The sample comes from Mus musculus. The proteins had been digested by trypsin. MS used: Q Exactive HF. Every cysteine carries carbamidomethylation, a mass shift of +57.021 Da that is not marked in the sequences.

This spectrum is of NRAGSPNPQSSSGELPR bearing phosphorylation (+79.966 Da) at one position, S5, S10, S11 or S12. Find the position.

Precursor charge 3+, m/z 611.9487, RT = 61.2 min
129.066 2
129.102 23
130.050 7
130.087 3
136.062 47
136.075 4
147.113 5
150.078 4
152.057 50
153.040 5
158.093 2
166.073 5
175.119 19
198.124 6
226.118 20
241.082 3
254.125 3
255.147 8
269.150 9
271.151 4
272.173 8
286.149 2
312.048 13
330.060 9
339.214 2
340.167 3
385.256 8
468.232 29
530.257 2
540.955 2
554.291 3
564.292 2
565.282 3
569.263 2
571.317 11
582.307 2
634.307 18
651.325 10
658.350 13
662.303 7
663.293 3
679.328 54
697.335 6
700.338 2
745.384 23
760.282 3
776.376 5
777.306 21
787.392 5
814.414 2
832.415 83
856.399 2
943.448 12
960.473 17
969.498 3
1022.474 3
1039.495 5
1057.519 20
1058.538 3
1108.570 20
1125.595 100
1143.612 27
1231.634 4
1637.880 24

Answer: S5 (NRAGS(ph)PNPQSSSGELPR). Fits S5, not S10: b7 at 777.306, y8 at 832.415 and y10 at 1057.519. The evidence from y7 at 745.384, b7 at 777.306 and y8 at 832.415 fits S5 and not S11. Supporting ion data: y7 at 745.384, b7 at 777.306 and y8 at 832.415. Fit: S5, not S12.

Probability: 99%
Peak identities:
  832.415 y8
  679.328 b7-H3PO4
  468.232 b5-H3PO4
  745.384 y7
  777.306 b7
  226.118 internal-PQ
  1057.519 y10
  175.119 y1
  960.473 y9
  658.350 y6
  943.448 y9-NH3
  571.317 y5
  385.256 y3
  272.173 y2
  255.147 y2-NH3
  198.124 internal-PQ-CO
  776.376 b8-H3PO4
  271.151 b2
  554.291 y5-NH3
  565.282 b6-H3PO4
  760.282 b7-NH3
  340.167 b7-H3PO4++
  254.125 b2-NH3
  129.066 internal-AG
  158.093 y1-NH3